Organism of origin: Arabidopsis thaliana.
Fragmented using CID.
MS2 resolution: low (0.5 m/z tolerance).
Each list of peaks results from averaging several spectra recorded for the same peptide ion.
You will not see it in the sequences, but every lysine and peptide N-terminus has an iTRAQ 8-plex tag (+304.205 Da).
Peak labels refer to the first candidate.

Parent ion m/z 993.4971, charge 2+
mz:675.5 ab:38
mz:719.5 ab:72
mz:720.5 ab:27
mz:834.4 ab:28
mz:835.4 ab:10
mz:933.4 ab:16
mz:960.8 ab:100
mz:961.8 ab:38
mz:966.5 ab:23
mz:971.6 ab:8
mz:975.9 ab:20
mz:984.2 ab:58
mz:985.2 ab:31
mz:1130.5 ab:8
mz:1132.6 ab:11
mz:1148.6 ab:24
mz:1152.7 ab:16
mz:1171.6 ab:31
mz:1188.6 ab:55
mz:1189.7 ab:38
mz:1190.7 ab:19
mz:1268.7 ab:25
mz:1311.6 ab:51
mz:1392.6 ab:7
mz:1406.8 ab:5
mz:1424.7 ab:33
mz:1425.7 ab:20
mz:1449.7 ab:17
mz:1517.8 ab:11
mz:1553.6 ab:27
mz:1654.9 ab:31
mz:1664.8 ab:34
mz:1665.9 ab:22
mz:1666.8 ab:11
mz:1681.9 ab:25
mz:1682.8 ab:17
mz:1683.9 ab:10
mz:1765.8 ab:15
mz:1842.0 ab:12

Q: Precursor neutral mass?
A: From (m/z − 1.00728) × 2 we get 1984.980 Da.

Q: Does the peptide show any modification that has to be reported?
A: Nope.

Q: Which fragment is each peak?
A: {"b3+": 675.5, "y7+": 719.5, "y7+ iso1": 720.5, "y8+": 834.4, "y8+ iso1": 835.4, "b5+": 966.5, "p-H2O++": 984.2, "y10-H2O+": 1130.5, "y10+": 1148.6, "b6+": 1152.7, "y11+": 1311.6, "y12-H2O+": 1406.8, "y12+": 1424.7, "y12+ iso1": 1425.7, "b9-H2O+": 1449.7, "y13+": 1553.6}

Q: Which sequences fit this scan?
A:
1) QELYQWDTVADSAR [0.99]

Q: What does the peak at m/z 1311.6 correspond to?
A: That's y11+ at m/z 1311.6, in other words the last 11 residues (YQWDTVADSAR), charge 1+.

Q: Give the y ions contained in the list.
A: y7, y8, y10, y11, y12 and y13.

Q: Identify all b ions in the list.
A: b3, b5 and b6.

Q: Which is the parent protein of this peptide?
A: Alpha-xylosidase 1 (XYL1, Q9S7Y7), residues 629 to 642.